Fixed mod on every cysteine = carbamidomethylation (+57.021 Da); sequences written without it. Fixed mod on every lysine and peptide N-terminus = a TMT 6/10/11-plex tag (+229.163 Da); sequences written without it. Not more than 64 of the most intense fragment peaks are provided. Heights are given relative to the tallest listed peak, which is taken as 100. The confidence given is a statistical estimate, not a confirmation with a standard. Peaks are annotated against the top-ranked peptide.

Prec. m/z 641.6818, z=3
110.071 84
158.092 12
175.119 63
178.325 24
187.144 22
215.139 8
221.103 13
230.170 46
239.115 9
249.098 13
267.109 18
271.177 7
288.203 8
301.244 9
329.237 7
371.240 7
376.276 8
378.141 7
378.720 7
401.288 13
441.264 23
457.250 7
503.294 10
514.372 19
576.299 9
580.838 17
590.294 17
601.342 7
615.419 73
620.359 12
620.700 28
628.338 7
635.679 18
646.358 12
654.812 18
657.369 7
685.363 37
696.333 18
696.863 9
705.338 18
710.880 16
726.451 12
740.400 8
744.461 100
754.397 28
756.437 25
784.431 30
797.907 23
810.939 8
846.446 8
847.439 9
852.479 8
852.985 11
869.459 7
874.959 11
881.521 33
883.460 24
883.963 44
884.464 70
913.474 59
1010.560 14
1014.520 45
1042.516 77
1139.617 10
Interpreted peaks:
y1 +R 175.119
y4 +SLQ 503.294
y12(2+) 797.907
b1 +V 329.237
b7(2+) 580.838
b8(2+) +M 646.358
b9(2+) +E 710.880
b10(2+) +S 754.397
b11(2+) +L 810.939
b12(2+) +Q 874.959
y1-NH3 158.092
a1 301.244
precursor-H2O(3+) 635.679
intact tag 230.170
Best candidate: VSGNKSEMESLQR, probability 99%
Molecular formula: C74[13C]8H141N21[15N]2O27S; Monoisotopic mass: 1922.0297 Da; Backbone bonds with an ion: 7 of 12; Species: Homo sapiens; Residues whose order the peaks leave open: S2-E7

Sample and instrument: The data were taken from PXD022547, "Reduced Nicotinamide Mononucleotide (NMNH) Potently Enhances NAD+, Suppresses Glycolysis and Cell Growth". Sample origin: Homo sapiens. Conditions of this sample: material: cultured cells. The digesting enzyme was trypsin. Instrument: Orbitrap Fusion Lumos (fragmentation by HCD).